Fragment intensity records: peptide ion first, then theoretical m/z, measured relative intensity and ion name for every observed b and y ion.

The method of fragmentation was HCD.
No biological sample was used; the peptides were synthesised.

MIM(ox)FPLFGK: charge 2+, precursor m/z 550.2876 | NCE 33
147.113 11 y1+
204.134 26 y2+
245.132 32 b2+
281.173 2 y5++
351.203 37 y3+
392.167 35 b3+
428.225 4 y7++
464.287 7 y4+
484.767 7 y8++
539.236 3 b4+
561.340 100 y5+
708.408 65 y6+
749.372 3 b6+
855.443 76 y7+
968.527 10 y8+

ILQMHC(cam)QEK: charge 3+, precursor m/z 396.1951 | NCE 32
147.113 40 y1+
227.175 11 b2+
276.155 17 y2+
351.155 45 y5++
355.234 2 b3+
404.214 15 y3+
416.676 22 y6++
456.215 1 b7++
480.705 11 y7++
537.247 34 y8++
564.245 100 y4+
701.304 81 y5+
832.344 84 y6+
960.403 6 y7+

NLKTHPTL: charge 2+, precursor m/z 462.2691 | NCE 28
132.102 3 y1+
228.134 21 b2+
233.150 19 y2+
297.672 3 b5++
330.202 100 y3+
346.198 3 b6++
348.706 8 y6++
356.229 4 b3+
396.722 44 b7++
405.248 23 y7++
457.277 8 b4+
467.261 8 y4+
568.309 21 y5+
594.336 68 b5+
691.389 2 b6+
696.404 71 y6+
809.488 9 y7+

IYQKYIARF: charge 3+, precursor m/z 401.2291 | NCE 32
166.086 3 y1+
277.155 7 b2+
322.187 6 y2+
335.190 1 y5++
393.224 40 y3+
399.237 8 y6++
463.266 2 y7++
506.309 50 y4+
544.798 5 y8++
669.372 100 y5+
696.372 2 b5+
797.467 67 y6+
925.525 6 y7+

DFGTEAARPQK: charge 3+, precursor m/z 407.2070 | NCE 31
147.113 34 y1+
263.103 12 b2+
320.124 6 b3+
335.703 14 y6++
372.224 21 y3+
400.225 30 y7++
450.749 25 y8++
479.259 72 y9++
528.325 14 y4+
599.362 52 y5+
670.399 100 y6+
799.442 72 y7+

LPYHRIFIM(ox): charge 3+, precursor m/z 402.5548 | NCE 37
166.053 100 y1+
211.144 9 b2+
279.137 11 y2+
334.187 54 b5++
390.729 10 b6++
416.729 6 y6++
464.264 12 b7++
667.367 52 b5+
695.391 7 y5+
780.452 7 b6+
832.450 17 y6+
927.520 18 b7+
995.513 7 y7+

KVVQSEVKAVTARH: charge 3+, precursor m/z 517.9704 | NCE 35
156.077 30 y1+
228.171 16 b2+
242.635 2 y4++
292.169 3 y5++
312.178 3 y2+
327.239 6 b3+
327.688 6 y6++
383.215 13 y3+
391.735 19 y7++
441.269 13 y8++
455.298 3 b4+
484.263 58 y4+
505.791 2 y9++
534.824 3 b10++
542.330 4 b5+
549.307 18 y10++
583.331 49 y5+
585.348 6 b11++
613.336 24 y11++
654.368 100 y6+
662.870 90 y12++
671.372 18 b6+
698.917 5 b13++
712.404 42 y13++
770.441 20 b7+
782.463 23 y7+
881.532 8 y8+
898.536 3 b8+
969.573 1 b9+
1010.574 3 y9+
1097.606 10 y10+
1169.689 1 b11+
1225.665 1 y11+

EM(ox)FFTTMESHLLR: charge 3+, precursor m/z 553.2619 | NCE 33
175.119 30 y1+
269.677 14 y4++
277.085 32 b2+
288.203 28 y2+
313.193 21 y5++
377.714 10 y6++
401.287 33 y3+
424.154 6 b3+
443.234 48 y7++
493.758 70 y8++
538.346 36 y4+
544.282 100 y9++
617.816 52 y10++
625.378 79 y5+
691.350 37 y11++
754.421 94 y6+
885.461 75 y7+
986.509 55 y8+
1087.556 53 y9+
1234.625 5 y10+

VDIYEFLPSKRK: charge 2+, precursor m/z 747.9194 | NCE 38
147.113 8 y1+
215.103 35 b2+
303.214 7 y2+
328.187 27 b3+
431.309 5 y3+
438.277 2 y7++
491.250 2 b4+
502.798 1 y8++
518.341 6 y4+
584.330 6 y9++
615.394 100 y5+
620.293 3 b5+
640.872 3 y10++
698.385 1 y11++
728.478 39 y6+
767.361 2 b6+
875.546 54 y7+
1004.589 49 y8+
1167.652 45 y9+
1280.736 5 y10+
1395.763 4 y11+

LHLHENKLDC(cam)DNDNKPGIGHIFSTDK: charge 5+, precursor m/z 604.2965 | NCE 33
147.113 19 y1+
251.150 100 b2+
262.140 14 y2+
315.672 2 b5++
355.690 2 y6++
363.187 10 y3+
364.234 27 b3+
372.693 3 b6++
391.208 13 y11+++
424.219 7 y7++
433.907 2 y12+++
436.741 11 b7++
450.219 25 y4+
452.730 8 y8++
459.219 2 b11+++
471.921 6 y13+++
493.283 6 b8++
501.293 6 b4+
509.272 5 y9++
510.263 2 y14+++
537.783 12 y10++
548.278 1 y15+++
550.796 6 b9++
586.309 84 y11++
597.288 50 y5+
630.336 6 b5+
630.811 1 b10++
639.964 5 y17+++
650.356 4 y12++
678.306 5 y18+++
688.325 9 b11++
705.341 1 b18+++
707.378 3 y13++
710.372 19 y6+
716.000 2 y19+++
724.348 4 b19+++
744.379 6 b6+
745.346 5 b12++
758.699 3 y20+++
770.034 6 b20+++
802.860 10 b13++
821.913 3 y15++
847.431 4 y7+
859.881 4 b14++
872.474 3 b7+
879.426 2 y16++
885.414 2 y23+++
904.452 11 y8+
959.442 2 y17++
1016.955 2 y18++
1074.558 5 y10+
1100.585 2 b9+
1171.611 9 y11+

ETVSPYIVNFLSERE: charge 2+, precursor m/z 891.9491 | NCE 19
231.098 11 b2+
304.162 9 y2+
330.166 19 b3+
417.198 42 b4+
433.204 7 y3+
514.251 2 b5+
520.236 32 y4+
633.320 15 y5+
635.327 1 y10++
677.314 5 b6+
683.854 90 y11++
727.370 58 y12++
776.904 15 y13++
780.389 12 y6+
790.398 14 b7+
818.422 8 b14++
827.428 2 y14++
889.467 9 b8+
894.432 46 y7+
993.500 55 y8+
1003.509 3 b9+
1106.584 22 y9+
1150.578 3 b10+
1263.662 5 b11+
1269.647 9 y10+
1350.694 1 b12+
1366.700 100 y11+
1453.732 33 y12+
1552.801 4 y13+

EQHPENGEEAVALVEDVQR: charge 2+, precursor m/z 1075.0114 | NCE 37
175.119 32 y1+
258.108 9 b2+
303.178 10 y2+
395.167 100 b3+
402.246 92 y3+
492.220 2 b4+
517.273 33 y4+
561.228 3 b10++
621.263 5 b5+
646.315 22 y5+
735.306 4 b6+
745.384 22 y6+
858.468 21 y7+
877.931 3 y16++
921.370 2 b8+
929.505 56 y8+
946.461 5 y17++
1010.490 3 y18++
1028.573 21 y9+
1050.412 2 b9+
1099.611 31 y10+
1121.449 4 b10+
1220.518 2 b11+
1228.653 22 y11+
1357.696 8 y12+
1414.717 25 y13+
1528.760 20 y14+
1657.803 11 y15+
1754.856 64 y16+

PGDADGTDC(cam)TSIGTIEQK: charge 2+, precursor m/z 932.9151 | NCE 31
147.113 18 y1+
155.081 10 b2+
270.108 64 b3+
275.171 37 y2+
341.146 41 b4+
404.214 41 y3+
456.173 100 b5+
513.194 6 b6+
517.298 29 y4+
614.242 10 b7+
618.346 14 y5+
675.367 92 y6+
729.269 33 b8+
788.451 21 y7+
875.483 27 y8+
884.389 2 y17++
889.299 5 b9+
976.531 18 y9+
990.347 10 b10+
1077.379 12 b11+
1136.562 28 y10+
1190.463 14 b12+
1247.484 4 b13+
1251.589 24 y11+
1348.532 9 b14+
1352.636 10 y12+
1409.658 42 y13+
1461.616 6 b15+
1524.685 18 y14+
1590.659 5 b16+
1595.722 6 y15+
1767.770 4 y17+